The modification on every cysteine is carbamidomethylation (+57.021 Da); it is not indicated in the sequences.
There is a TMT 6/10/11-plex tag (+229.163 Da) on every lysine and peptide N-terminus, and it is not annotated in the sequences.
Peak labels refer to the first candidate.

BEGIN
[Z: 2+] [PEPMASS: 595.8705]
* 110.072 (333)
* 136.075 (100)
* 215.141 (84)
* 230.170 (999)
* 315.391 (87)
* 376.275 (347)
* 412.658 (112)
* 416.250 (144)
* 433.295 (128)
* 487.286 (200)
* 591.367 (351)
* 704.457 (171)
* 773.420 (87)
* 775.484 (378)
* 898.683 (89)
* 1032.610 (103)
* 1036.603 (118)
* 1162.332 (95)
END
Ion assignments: 376.28 [y1], 433.30 [y2], 591.37 [y4], 704.46 [y5], 775.48 [y6], 416.25 [b1], 487.29 [b2], 230.17 [whole tag]
Potential peptides: {"WAIGTGK": 0.99}
Modifications: only the fixed ones; Precursor mass error: +3.3 ppm; Share of listed intensity explained: 69%; Backbone bonds with an ion: 5 of 6; Protein match: Triosephosphate isomerase (TPI1, P60174); Taxon: Homo sapiens; Neutral mass: 1189.726 Da; Stretches of unproven order: G4-T5

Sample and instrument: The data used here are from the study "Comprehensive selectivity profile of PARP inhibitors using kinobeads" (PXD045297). The sample under study is from Homo sapiens. Experimental condition: material: lysate mix of HEK293, K-562, HepG2 cells and placenta; method: kinobeads pull-down, TMT labelled. Digested with trypsin.